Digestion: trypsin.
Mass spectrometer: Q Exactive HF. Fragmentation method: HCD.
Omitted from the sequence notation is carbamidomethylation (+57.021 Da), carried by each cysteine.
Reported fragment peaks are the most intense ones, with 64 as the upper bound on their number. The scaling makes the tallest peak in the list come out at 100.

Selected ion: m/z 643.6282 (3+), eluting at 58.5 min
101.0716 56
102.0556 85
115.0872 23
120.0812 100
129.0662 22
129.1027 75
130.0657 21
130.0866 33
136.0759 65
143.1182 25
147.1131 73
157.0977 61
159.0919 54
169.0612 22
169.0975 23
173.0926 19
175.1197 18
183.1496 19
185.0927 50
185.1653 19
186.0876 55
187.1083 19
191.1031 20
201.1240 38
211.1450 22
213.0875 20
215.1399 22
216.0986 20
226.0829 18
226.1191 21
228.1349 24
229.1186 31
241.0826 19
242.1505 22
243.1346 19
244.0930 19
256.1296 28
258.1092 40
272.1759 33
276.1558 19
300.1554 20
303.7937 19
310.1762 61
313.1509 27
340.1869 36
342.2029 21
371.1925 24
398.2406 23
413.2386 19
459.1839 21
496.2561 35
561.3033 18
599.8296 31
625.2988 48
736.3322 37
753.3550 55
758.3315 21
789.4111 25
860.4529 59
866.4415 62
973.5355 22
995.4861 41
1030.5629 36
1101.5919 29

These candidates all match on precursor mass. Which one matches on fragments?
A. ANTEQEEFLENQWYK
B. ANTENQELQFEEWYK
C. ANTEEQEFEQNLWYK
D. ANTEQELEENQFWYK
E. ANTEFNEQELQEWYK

Pick E, ANTEFNEQELQEWYK. The b and y ions that match come to 4 for A, 6 for B, 4 for C, 4 for D and 9 for E.

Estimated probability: 99%
Peak identities:
immonium Q	101.07
immonium E	102.06
immonium F	120.08
y1-H2O	129.10
y1-NH3	130.09
immonium Y	136.08
y1	147.11
immonium W	159.09
b2-NH3	169.06
b2	186.09
y2	310.18
y4^2	313.15
internal-QEL	371.19
y3	496.26
y4	625.30
y5-NH3	736.33
y5	753.36
y6	866.44
y7	995.49